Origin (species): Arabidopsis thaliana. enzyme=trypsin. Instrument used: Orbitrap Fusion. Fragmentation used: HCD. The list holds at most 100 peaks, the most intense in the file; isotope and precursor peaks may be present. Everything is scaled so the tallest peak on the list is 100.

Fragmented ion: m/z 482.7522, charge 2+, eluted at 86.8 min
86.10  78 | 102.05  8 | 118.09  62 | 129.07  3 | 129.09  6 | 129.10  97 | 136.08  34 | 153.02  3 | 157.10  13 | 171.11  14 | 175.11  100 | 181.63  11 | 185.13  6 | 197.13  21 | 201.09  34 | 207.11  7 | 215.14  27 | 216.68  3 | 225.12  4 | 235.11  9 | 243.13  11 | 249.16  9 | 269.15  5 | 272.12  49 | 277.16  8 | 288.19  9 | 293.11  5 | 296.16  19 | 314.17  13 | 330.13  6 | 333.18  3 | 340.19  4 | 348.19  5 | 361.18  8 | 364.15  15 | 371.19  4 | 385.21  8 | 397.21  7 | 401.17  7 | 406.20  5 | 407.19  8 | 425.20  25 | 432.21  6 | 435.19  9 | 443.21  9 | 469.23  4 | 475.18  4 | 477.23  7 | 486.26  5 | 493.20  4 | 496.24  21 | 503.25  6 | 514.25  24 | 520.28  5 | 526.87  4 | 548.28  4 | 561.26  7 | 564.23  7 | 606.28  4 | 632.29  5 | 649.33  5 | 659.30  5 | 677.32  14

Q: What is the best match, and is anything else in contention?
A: EIAEAYLGV
Match confidence: 0.99
Lower-ranked matches: n/a

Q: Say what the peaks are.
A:
118.09 y1
175.11 y2
288.19 y3
243.13 b2
314.17 b3
443.21 b4
514.25 b5
677.32 b6
157.10 y2-H2O
225.12 b2-H2O
296.16 b3-H2O
425.20 b4-H2O
496.24 b5-H2O
659.30 b6-H2O
102.05 a1
215.14 a2
486.26 a5
171.11 int LG
185.13 int IA
201.09 int AE
207.11 int AY-CO
235.11 int AY
249.16 int YL-CO
272.12 int AEA
277.16 int YL
348.19 int AYL
364.15 int EAY
385.21 int IAEA
435.19 int AEAY
477.23 int EAYL
86.10 imm(L/I)
136.08 imm(Y)

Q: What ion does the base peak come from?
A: That peak, m/z 175.11, is y2: the last 2 residues (GV), charge 1+.

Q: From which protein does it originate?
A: Heat shock 70 kDa protein 1 (HSP70-1, P22953), residues 133 to 141; it is shared, with other genes numbering 1.

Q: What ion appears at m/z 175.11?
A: What appears at m/z 175.11 is y2, namely the last 2 residues (GV), charge 1+.

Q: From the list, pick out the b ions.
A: b2, b3, b4, b5 and b6.